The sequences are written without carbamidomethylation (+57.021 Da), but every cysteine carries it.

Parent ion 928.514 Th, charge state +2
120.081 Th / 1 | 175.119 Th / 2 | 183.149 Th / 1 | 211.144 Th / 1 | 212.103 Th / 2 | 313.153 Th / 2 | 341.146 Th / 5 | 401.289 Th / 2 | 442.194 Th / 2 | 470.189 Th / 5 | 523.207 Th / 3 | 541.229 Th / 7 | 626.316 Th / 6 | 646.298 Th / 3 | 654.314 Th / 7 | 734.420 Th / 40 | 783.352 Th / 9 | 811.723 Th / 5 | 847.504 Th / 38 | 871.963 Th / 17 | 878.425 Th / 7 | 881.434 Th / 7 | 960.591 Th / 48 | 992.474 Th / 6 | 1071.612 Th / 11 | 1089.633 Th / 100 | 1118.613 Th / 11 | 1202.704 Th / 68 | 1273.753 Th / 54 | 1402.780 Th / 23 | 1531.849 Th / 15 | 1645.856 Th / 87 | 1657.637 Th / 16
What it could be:
* IPGGEEALELLGFELLR	0.99
Mods: none
Molecular formula: C85H138N20O26
Intensity explained: 90%
Bonds covered: 12 of 16
From protein: Peptidase domain-containin Ubiquilin-4 (BN1205_095700, A0A125YU42)
Protein positions: 271-287
Precursor neutral mass: 1855.013 Da
Labelled peaks:
120.08 → Imm-F
175.12 → y1
183.15 → a2
211.14 → b2
212.10 → internal PGG
341.15 → internal PGGE
401.29 → y3
470.19 → internal PGGEE
541.23 → internal PGGEEA
626.32 → a7
654.31 → b7
734.42 → y6
847.50 → y7
871.96 → y16(2+)
878.43 → b9-H2O
960.59 → y8
1071.61 → y9-H2O
1089.63 → y9
1202.70 → y10
1273.75 → y11
1402.78 → y12
1531.85 → y13
1645.86 → y15

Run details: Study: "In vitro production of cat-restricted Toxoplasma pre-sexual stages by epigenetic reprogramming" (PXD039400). Organisms in this study: Homo sapiens and Toxoplasma gondii RH. Proteins were subjected to digestion with trypsin. Data acquired on Q Exactive HF.